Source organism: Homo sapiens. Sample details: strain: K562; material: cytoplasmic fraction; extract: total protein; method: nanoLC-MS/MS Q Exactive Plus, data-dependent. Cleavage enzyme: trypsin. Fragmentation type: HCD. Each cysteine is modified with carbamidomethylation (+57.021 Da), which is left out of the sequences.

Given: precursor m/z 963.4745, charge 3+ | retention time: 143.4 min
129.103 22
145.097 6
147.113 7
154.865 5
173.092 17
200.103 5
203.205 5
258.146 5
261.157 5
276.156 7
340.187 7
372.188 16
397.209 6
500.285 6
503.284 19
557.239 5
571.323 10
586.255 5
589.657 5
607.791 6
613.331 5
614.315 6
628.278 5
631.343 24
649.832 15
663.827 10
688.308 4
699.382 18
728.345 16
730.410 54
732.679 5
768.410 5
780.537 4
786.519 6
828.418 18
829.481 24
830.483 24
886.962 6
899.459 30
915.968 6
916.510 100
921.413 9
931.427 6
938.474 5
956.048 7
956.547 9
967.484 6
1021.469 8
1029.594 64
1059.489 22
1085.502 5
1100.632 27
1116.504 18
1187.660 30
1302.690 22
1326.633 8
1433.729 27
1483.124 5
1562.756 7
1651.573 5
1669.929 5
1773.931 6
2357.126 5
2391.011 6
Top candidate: TAAQKAQEACGPLEMDSALSVVQNLEK (99%)
Molecular formula: C120H202N34O44S2
Monoisotopic mass: 2887.4056 Da
Error: -1.3 ppm
Source protein: Talin-1 (TLN1, Q9Y490)
Position in protein: 1036-1062
Residues whose order the peaks leave open: T1-A2, A3-Q4, P12-L13, N24-L25
Matched peaks: y1-H2O+ at 129.10, a2+ at 145.10, y1+ at 147.11, b2+ at 173.09, internal AQ at 200.10, y2-H2O+ at 258.15, y2+ at 276.16, internal PLE at 340.19, b4+ at 372.19, internal GPLE at 397.21, b5+ at 500.29, y4+ at 503.28, b6+ at 571.32, internal PLEMD at 586.26, y5-H2O+ at 613.33, y5-NH3+ at 614.32, y5+ at 631.34, b13++ at 663.83, b7+ at 699.38, b14++ at 728.35, y6+ at 730.41, b8+ at 828.42, y7+ at 829.48, y7+ isotope at 830.48, y16++ at 886.96, b9+ at 899.46, y8+ at 916.51, b18-H2O++ at 921.41, b20-H2O++ at 1021.47, y9+ at 1029.59, b10+ at 1059.49, y10+ at 1100.63, b11+ at 1116.50, y11+ at 1187.66, y12+ at 1302.69, b13+ at 1326.63, y13+ at 1433.73, y14+ at 1562.76